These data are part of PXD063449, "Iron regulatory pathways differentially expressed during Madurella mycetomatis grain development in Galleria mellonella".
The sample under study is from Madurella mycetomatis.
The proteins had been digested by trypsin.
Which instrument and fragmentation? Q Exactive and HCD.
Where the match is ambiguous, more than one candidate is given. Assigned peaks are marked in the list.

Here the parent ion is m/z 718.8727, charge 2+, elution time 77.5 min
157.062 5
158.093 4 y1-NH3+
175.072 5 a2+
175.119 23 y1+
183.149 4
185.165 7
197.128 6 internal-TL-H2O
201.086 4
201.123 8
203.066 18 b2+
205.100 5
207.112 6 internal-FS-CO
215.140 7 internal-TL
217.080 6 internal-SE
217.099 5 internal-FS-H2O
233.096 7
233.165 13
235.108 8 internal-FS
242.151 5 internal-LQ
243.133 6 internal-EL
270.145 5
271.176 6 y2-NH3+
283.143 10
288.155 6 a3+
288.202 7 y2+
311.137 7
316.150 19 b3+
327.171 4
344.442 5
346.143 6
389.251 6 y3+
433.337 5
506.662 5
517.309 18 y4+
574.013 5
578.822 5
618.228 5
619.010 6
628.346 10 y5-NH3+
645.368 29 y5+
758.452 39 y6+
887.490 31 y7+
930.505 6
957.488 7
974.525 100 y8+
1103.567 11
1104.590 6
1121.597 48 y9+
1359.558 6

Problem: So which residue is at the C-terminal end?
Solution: Arginine [R].

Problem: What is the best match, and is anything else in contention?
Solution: SDIFSELQQTLR
Confidence in the match: near certain

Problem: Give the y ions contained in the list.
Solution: y1, y2, y3, y4, y5, y6, y7, y8 and y9.

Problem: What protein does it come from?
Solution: Phospho-2-dehydro-3-deoxyheptonate aldolase (MMYC01_200240, A0A175WHE6), residues 392 to 403.

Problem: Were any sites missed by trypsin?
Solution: Zero missed sites.

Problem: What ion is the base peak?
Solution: The peak at m/z 974.525 comes from y8+, that is, the last 8 residues (SELQQTLR), charge 1+.